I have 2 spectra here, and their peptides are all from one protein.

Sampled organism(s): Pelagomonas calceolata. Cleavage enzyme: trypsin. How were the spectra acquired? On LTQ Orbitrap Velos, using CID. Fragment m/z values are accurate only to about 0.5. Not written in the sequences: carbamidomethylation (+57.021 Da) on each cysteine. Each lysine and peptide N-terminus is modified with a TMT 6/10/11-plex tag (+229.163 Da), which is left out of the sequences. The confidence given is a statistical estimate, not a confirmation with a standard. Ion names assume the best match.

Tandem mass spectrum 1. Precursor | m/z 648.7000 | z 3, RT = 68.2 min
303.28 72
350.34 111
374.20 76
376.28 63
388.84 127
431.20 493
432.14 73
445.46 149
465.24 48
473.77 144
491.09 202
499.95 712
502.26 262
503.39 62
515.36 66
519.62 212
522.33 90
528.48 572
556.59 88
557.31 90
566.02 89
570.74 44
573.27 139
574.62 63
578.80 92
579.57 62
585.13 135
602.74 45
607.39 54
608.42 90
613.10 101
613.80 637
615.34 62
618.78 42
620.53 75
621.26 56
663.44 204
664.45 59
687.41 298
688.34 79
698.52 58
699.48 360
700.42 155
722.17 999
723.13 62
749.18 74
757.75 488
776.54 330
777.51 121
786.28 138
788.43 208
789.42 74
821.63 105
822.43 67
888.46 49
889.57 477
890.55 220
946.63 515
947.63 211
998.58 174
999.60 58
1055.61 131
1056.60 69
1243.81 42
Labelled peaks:
374.20: y3+
431.20: y4+
502.26: y5+
573.27: y6+
687.41: y7+
788.43: y8+
998.58: y10+
499.95: y10++
1055.61: y11+
528.48: y11++
585.13: y12++
698.52: y14++
663.44: b4+
776.54: b5+
388.84: b5++
889.57: b6+
445.46: b6++
946.63: b7+
473.77: b7++
522.33: b8++
578.80: b9++
722.17: b12++
757.75: b13++
786.28: b14++
821.63: b15++
620.53: b10-H2O++
432.14: y4+ 13C
503.39: y5+ 13C
664.45: b4+ 13C
688.34: y7+ 13C
777.51: b5+ 13C
789.42: y8+ 13C
890.55: b6+ 13C
947.63: b7+ 13C
999.60: y10+ 13C
1056.60: y11+ 13C
Interpretation: TAFNLLGPLTNAAGAQR
Assignment confidence: firm

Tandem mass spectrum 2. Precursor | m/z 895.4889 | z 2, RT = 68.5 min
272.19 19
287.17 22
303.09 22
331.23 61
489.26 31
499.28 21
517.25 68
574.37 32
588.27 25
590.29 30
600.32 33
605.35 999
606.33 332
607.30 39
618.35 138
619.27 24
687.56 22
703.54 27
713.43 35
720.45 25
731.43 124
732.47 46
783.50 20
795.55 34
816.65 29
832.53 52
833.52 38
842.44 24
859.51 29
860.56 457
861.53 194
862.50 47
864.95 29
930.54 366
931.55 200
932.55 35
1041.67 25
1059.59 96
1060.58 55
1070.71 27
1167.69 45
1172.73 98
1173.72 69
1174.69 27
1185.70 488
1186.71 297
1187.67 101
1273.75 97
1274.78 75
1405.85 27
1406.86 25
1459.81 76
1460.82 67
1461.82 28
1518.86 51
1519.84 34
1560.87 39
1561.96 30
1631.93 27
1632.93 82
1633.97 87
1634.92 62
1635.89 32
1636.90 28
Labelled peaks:
272.19: y2+
605.35: y5+
720.45: y6+
930.54: y8+
1059.59: y9+
1172.73: y10+
1273.75: y11+
1459.81: y12+
331.23: b1+
517.25: b2+
618.35: b3+
731.43: b4+
860.56: b5+
1070.71: b7+
1185.70: b8+
1405.85: b10+
1518.86: b11+
588.27: y5-NH3+
1041.67: y9-H2O+
499.28: b2-H2O+
600.32: b3-H2O+
713.43: b4-H2O+
842.44: b5-H2O+
1167.69: b8-H2O+
489.26: a2+
590.29: a3+
703.54: a4+
832.53: a5+
606.33: y5+ 13C
619.27: b3+ 13C
732.47: b4+ 13C
861.53: b5+ 13C
931.55: y8+ 13C
1060.58: y9+ 13C
1173.72: y10+ 13C
1186.71: b8+ 13C
1274.78: y11+ 13C
1406.86: b10+ 13C
1460.82: y12+ 13C
1519.84: b11+ 13C
Interpretation: TWTLEPLDYGLPR
Assignment confidence: firm

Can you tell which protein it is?
anthranilate phosphoribosyltransferase (PCAL00307_LOCUS19287, A0A7S4ECN4).

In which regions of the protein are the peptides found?
TAFNLLGPLTNAAGAQR (214-230), TWTLEPLDYGLPR (290-302).

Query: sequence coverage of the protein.
They account for 30 of the protein's 397 residues (8%).